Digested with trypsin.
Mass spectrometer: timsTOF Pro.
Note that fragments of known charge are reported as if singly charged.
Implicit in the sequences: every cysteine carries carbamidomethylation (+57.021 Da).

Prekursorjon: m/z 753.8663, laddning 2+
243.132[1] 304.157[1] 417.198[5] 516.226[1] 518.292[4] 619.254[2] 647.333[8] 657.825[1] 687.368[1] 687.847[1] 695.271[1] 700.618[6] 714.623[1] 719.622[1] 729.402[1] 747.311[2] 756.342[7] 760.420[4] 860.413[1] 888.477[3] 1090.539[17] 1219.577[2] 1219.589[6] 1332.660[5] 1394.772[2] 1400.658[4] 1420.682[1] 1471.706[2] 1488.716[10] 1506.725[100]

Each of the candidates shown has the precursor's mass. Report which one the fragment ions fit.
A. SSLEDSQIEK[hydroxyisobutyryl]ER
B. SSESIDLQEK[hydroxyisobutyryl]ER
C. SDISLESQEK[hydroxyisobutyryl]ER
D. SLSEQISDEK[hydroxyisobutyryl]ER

Choice A, SSLEDSQIEK[hydroxyisobutyryl]ER. Per candidate, the matched b and y ions number 11 for A, 7 for B, 4 for C and 7 for D.

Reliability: fairly confident
Assigned peaks:
- y2, 304.157
- b4, 417.198
- y3, 518.292
- b6, 619.254
- y4, 647.333
- y10-H2O 2+, 657.825
- b7, 747.311
- y5, 760.420
- y6, 888.477
- y8, 1090.539
- y9, 1219.577
- y10, 1332.660
- parent, 1506.725